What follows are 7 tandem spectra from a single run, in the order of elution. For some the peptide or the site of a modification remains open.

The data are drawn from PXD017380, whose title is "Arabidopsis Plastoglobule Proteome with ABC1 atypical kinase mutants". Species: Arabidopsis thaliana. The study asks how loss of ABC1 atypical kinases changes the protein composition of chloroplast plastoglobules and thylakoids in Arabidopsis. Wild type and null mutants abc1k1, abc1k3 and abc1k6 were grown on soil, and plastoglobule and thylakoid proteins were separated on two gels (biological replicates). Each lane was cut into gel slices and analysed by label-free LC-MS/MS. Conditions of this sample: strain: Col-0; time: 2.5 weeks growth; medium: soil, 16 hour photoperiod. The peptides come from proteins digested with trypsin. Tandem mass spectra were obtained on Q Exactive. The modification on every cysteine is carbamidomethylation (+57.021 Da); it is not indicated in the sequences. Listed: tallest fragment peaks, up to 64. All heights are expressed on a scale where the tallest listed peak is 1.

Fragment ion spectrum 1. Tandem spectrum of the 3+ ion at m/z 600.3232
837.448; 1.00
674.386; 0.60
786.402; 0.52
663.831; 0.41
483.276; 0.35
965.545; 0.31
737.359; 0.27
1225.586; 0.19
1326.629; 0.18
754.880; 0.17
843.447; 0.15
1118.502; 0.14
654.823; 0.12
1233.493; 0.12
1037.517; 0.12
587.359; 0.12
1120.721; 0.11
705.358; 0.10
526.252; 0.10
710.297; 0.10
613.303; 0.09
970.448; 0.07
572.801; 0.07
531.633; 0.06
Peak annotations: 613.303 (y10++); 654.823 (y11-H2O++); 663.831 (y11++); 705.358 (y5-NH3+); 737.359 (y12++); 843.447 (y14++); 1037.517 (y8+); 1225.586 (y10+); 1326.629 (y11+)
Best match: ILVFTSTSDIHM[+15.9949]KYK (confidence 0.90)
PTMs: oxidation on M12
Precursor error: +7.9 ppm
Intensity explained: 30%
Bond coverage: 5 of 14
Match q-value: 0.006

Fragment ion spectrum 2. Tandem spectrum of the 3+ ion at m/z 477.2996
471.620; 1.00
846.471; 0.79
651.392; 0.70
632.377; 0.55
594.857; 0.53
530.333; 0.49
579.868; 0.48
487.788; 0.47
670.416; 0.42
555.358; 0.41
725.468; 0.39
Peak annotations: 471.620 (prec-NH3+++); 487.788 (b9++); 594.857 (y11++); 632.377 (b6+); 651.392 (y12++); 670.416 (y6+)
Best match: KLYGGIKDVLVPK (confidence 0.90)
PTMs: none
Precursor error: +4.6 ppm
Intensity explained: 59%
Bond coverage: 5 of 12
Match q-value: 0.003

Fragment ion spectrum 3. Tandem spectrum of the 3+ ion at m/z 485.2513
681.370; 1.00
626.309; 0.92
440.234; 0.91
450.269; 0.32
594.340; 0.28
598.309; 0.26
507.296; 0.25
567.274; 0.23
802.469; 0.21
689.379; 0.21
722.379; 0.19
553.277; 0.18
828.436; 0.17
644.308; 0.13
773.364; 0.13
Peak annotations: 440.234 (b4+); 507.296 (y4+); 594.340 (y5+); 598.309 (a5+); 626.309 (b5+); 681.370 (y6+); 773.364 (b6+); 828.436 (y7+)
Best match: RGPEWFSSFGRK (confidence 0.90)
PTMs: none
Precursor error: +4.0 ppm
Intensity explained: 73%
Bond coverage: 5 of 11
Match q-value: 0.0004
From protein: NADH dehydrogenase [ubiquinone] flavoprotein 1, mitochondrial (At5g08530, Q9FNN5)

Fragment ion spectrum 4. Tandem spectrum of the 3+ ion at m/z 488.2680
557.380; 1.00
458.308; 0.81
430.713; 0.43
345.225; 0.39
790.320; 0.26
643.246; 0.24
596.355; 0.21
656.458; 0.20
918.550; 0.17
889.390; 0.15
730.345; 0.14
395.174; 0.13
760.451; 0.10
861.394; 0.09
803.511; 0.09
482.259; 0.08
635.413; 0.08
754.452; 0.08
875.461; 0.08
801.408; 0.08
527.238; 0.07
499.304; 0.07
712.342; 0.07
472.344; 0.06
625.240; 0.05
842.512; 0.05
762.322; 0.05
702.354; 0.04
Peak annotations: 345.225 (y3+); 395.174 (b7-H2O++); 458.308 (y4+); 482.259 (prec-H2O+++); 527.238 (b5-H2O+); 557.380 (y5+); 643.246 (b6-NH3+); 656.458 (y6+); 790.320 (b7-NH3+); 803.511 (y7+); 889.390 (b8-NH3+); 918.550 (y8+)
Best match: QCAGKDFVVLVAR (confidence 0.99)
PTMs: only the fixed ones
Precursor error: +4.1 ppm
Intensity explained: 68%
Bond coverage: 6 of 12
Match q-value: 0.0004

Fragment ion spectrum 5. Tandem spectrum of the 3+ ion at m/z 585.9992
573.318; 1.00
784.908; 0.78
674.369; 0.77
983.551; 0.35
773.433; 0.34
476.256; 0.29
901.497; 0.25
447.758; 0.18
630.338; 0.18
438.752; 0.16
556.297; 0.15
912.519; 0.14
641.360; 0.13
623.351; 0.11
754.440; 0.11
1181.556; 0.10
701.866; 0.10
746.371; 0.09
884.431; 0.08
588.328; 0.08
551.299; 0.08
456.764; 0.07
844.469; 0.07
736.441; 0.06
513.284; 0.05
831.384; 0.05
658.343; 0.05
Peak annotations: 447.758 (b10-H2O++); 456.764 (b10++); 476.256 (y4+); 556.297 (y5-NH3+); 573.318 (y5+); 623.351 (b7-H2O+); 641.360 (b7+); 674.369 (y6+); 736.441 (b8-H2O+); 754.440 (b8+); 773.433 (y7+); 844.469 (y8+); 901.497 (y9+); 912.519 (b10+); 983.551 (b11+)
Best match: EGGKVVALTGAVTPPGFR (confidence 0.90)
PTMs: none
Precursor error: +4.5 ppm
Intensity explained: 69%
Bond coverage: 8 of 17
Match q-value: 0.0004

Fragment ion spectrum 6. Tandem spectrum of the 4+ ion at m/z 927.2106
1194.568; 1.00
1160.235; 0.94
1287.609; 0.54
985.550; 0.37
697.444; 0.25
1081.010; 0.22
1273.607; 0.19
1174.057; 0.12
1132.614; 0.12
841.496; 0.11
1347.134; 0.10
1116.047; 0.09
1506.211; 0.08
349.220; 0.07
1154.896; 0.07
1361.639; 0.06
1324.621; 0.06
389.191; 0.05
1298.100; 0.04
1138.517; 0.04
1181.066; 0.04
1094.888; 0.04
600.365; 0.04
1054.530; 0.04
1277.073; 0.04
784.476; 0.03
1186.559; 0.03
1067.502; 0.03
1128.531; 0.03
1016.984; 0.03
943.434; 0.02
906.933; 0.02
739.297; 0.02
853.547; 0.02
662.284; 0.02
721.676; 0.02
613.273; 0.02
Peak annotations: 349.220 (y7++); 697.444 (y7+); 784.476 (y8+); 841.496 (y9+); 985.550 (y11+); 1054.530 (y19++); 1132.614 (y12+); 1160.235 (y31+++); 1194.568 (b20++); 1287.609 (b21++)
Best match: LNPTPRPTTSPCFEGRWNFEWFGSGSPGLLAAR (confidence 0.90)
PTMs: only the fixed ones
Precursor error: +5.0 ppm
Intensity explained: 69%
Bond coverage: 8 of 32
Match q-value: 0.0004

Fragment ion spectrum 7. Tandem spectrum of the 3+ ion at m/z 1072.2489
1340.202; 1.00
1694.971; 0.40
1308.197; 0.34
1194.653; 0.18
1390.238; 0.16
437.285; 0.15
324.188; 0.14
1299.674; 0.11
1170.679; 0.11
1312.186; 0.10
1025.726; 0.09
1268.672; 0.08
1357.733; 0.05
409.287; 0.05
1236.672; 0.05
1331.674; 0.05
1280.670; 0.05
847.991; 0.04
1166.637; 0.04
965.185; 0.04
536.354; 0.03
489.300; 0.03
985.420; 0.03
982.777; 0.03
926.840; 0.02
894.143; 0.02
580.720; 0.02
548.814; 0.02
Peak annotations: 324.188 (b3+); 489.300 (y3+); 536.354 (b5+); 548.814 (y9-NH3++); 847.991 (y15++); 1170.679 (y10+); 1194.653 (y22++); 1308.197 (y25-CH4SO++); 1331.674 (y25-NH3++); 1340.202 (y25++); 1694.971 (y15+)
Best match: [-17.0265]-QIVLVGSM[+15.9949]GGTNINHPLNSIGNANILVWKR (confidence 0.60); alternatively something else (confidence 0.40)